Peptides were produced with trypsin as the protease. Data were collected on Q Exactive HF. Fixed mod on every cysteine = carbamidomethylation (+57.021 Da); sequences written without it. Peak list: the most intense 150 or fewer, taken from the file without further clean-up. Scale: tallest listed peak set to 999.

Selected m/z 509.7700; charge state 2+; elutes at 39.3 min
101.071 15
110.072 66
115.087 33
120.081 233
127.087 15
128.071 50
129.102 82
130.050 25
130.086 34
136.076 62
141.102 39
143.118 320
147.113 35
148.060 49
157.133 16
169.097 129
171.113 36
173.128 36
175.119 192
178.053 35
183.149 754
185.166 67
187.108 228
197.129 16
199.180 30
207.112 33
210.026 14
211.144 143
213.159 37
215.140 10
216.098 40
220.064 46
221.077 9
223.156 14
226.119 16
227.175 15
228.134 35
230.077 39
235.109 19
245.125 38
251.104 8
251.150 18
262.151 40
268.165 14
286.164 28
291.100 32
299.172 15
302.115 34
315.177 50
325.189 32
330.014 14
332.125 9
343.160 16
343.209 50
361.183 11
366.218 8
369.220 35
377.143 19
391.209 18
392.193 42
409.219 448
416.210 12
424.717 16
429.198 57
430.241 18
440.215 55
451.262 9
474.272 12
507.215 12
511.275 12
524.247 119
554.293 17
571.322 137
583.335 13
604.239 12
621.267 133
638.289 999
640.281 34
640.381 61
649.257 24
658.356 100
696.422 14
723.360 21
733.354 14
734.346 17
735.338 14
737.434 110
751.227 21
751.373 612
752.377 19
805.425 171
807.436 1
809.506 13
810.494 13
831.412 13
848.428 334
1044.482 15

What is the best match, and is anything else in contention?
GLPINDFSR
Probability: 99%
Other possibilities: -

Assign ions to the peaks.
- y5, 638.289
- LP-CO internal, 183.149
- y6, 751.373
- y3, 409.219
- y7, 848.428
- a2, 143.118
- immonium F, 120.081
- y1, 175.119
- LP internal, 211.144
- y5-NH3, 621.267
- y4, 524.247
- PIND internal, 440.215
- y3-NH3, 392.193
- y2, 262.151
- ND internal, 230.077
- y2-NH3, 245.125
- b2, 171.113
- IN internal, 228.134
- FS-CO internal, 207.112
- PIN internal, 325.189
- y6 M+1, 752.377
- FS internal, 235.109
- NDF internal, 377.143
- y3-H2O, 391.209
- y6-NH3, 734.346
- y7²⁺, 424.717
- IND internal, 343.160
- b3, 268.165
- y4-NH3, 507.215

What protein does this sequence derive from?
Malate dehydrogenase, cytoplasmic (Mdh1, P14152), residues 302 to 310.